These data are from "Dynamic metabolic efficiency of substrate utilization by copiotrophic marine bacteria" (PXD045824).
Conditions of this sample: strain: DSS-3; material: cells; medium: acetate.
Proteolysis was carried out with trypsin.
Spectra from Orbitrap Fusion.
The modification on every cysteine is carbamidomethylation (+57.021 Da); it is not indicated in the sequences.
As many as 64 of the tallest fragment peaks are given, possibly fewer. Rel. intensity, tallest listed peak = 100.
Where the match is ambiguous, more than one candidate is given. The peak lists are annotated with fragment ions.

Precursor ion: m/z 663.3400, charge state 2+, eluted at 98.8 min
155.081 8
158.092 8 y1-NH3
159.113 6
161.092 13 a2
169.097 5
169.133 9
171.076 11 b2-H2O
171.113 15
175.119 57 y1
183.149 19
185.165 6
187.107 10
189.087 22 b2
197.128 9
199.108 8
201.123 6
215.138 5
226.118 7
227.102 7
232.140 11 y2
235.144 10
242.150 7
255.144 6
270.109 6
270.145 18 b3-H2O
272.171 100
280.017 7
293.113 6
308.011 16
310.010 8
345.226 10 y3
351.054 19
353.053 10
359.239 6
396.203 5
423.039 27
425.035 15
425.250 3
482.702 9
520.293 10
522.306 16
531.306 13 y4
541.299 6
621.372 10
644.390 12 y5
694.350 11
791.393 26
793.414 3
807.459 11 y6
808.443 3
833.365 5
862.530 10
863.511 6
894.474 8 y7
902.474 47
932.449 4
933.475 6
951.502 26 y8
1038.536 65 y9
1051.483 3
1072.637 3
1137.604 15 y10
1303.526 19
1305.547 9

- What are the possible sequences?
  TSVSGSYLWLGR
Reliability: 90%

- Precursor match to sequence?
  The error is -9.1 ppm relative to the theoretical m/z of 663.3461.

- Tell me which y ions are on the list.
  y1, y2, y3, y4, y5, y6, y7, y8, y9 and y10.

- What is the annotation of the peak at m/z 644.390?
  That's y5 at m/z 644.390, in other words the last 5 residues (LWLGR), charge 1+.

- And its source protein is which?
  LPS-assembly protein LptD (lptD, Q5LQN3, Ruegeria pomeroyi), residues 606 to 617.